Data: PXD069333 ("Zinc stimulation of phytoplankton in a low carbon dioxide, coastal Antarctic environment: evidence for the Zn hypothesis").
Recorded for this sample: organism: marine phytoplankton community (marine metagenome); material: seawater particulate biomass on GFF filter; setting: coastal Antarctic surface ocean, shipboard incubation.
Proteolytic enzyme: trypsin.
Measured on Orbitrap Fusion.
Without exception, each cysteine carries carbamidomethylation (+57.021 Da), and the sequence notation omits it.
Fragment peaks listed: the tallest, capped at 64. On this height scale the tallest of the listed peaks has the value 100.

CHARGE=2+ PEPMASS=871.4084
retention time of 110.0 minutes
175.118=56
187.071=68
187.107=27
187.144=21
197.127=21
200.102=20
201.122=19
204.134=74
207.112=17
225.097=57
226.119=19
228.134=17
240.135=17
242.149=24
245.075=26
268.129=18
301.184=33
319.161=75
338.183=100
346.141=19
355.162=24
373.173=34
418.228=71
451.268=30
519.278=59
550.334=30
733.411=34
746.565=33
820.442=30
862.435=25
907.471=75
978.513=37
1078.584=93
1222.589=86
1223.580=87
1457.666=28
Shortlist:
1) GDVTFDEASSTLTVDGK 99%
Modifications: none | Precursor mass error: -1.8 ppm | Neutral mass: 1740.802 Da | Stretches of unproven order: G1-T4, D6-E7, T11-L12, G16-K17
Fragment ions: 187.107 y2-NH3, 201.122 internal-VT, 204.134 y2, 245.075 internal-DE, 319.161 y3, 355.162 b4-H2O, 373.173 b4, 418.228 y4, 519.278 y5, 733.411 y7, 820.442 y8, 907.471 y9, 978.513 y10, 1222.589 y12